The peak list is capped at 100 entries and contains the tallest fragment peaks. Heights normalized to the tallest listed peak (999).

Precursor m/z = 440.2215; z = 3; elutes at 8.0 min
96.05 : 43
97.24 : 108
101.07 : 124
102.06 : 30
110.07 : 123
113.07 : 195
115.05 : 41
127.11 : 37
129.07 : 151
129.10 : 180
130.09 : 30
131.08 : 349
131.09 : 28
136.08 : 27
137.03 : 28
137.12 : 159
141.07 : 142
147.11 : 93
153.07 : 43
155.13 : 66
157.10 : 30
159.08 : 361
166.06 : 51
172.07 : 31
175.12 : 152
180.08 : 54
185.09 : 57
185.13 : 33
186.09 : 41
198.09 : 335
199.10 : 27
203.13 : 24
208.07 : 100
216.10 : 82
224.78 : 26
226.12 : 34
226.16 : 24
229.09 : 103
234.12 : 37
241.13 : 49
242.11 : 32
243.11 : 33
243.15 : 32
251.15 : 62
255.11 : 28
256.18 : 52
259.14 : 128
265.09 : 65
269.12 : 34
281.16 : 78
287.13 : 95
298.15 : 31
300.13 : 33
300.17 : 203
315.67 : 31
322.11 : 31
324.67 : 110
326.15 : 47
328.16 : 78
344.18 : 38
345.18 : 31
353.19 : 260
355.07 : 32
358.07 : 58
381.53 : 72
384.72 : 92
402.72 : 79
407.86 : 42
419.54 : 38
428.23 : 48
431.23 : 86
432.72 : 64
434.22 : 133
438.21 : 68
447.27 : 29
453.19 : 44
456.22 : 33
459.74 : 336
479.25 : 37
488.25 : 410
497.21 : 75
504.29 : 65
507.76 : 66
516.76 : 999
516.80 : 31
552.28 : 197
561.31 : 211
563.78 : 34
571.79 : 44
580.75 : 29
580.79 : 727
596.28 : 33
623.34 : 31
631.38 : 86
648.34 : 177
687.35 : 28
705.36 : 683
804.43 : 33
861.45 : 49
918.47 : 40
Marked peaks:
m/z 101.07: int. GA-CO
m/z 115.05: int. GG
m/z 129.07: int. GA
m/z 129.10: int. GV-CO
m/z 131.08: a2
m/z 141.07: b2-H2O
m/z 157.10: int. GV
m/z 159.08: b2
m/z 172.07: int. GGG
m/z 175.12: y1
m/z 186.09: int. GAG
m/z 198.09: b3-H2O
m/z 216.10: b3
m/z 229.09: int. GGGG
m/z 243.11: int. GAGG
m/z 259.14: a4
m/z 269.12: b4-H2O
m/z 281.16: y6(2+)
m/z 287.13: b4
m/z 315.67: y7-H2O(2+)
m/z 324.67: y7(2+)
m/z 326.15: b5-H2O
m/z 344.18: y8-H2O(2+)
m/z 353.19: y8(2+)
m/z 402.72: y9(2+)
m/z 431.23: y10(2+)
m/z 434.22: p-H2O(3+)
m/z 447.27: y4
m/z 459.74: y11(2+)
m/z 479.25: y12-H2O(2+)
m/z 488.25: y12(2+)
m/z 497.21: b8-H2O
m/z 504.29: y5
m/z 507.76: y13-H2O(2+)
m/z 516.76: y13(2+)
m/z 552.28: y14(2+)
m/z 561.31: y6
m/z 571.79: y15-H2O(2+)
m/z 580.79: y15(2+)
m/z 596.28: b9-H2O
m/z 648.34: y7
m/z 687.35: y8-H2O
m/z 705.36: y8
m/z 804.43: y9
m/z 861.45: y10
m/z 918.47: y11
Best candidate: GTGAGGGGVGSGGGSKR
Confidence: 99%
Lower-ranked matches: none found
PTMs: none | Chemical formula: C50H87N21O21 | Precursor error: +3.1 ppm | Intensity explained: 71% | Bond coverage: 13 of 16 | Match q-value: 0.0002 | Taxon: Drosophila melanogaster | Measured neutral mass: 1317.643 Da | Order taken from the database: G1-T2, G14-K16

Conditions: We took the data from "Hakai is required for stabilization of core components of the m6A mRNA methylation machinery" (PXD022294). Source organism: Drosophila melanogaster. Sample conditions: strain: S2R+; material: cells; silac mix: Hakai knockdown (heavy) vs lacZ control knockdown (light), forward. Peptides were produced with trypsin as the protease. Spectra from Q Exactive Plus, fragmentation method HCD.